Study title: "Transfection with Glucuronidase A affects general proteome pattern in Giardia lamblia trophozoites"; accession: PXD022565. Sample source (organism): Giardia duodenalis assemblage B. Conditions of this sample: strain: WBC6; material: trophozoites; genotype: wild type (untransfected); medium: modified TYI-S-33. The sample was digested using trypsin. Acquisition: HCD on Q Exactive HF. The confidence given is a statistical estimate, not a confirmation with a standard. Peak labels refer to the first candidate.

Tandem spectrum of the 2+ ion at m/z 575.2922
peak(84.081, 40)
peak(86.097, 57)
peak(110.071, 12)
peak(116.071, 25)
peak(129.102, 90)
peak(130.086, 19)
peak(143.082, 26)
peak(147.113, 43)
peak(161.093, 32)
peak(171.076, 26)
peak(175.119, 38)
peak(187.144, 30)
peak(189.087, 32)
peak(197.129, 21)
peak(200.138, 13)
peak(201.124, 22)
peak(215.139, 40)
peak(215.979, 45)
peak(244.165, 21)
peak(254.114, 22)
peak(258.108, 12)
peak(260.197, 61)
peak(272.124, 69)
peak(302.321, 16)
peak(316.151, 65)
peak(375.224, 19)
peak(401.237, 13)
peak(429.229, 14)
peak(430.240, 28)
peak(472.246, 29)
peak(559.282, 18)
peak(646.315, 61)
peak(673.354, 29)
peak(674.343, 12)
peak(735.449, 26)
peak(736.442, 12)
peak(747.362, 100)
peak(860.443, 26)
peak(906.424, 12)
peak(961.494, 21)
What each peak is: y1 +R at 175.12, y4 +SPA at 430.24, y5 +E at 559.28, y6 +S at 646.32, y7 +T at 747.36, y8 +L at 860.44, y9 +T at 961.49, b2 +ST at 189.09, y9-H2O++ at 472.25, b2-H2O at 171.08, b3-H2O at 272.12, a2 at 161.09, internal TL-CO at 187.14, internal TL-H2O at 197.13, internal TL at 215.14, imm. L/I at 86.10
Matches:
- STTLTSESPAR (99%)
PTMs: none
Chemical formula: C46H80N14O20
Calculated mass: 1148.5673 Da
Mass error: +2.2 ppm
Residues whose order the peaks leave open: S1-T2, S8-A10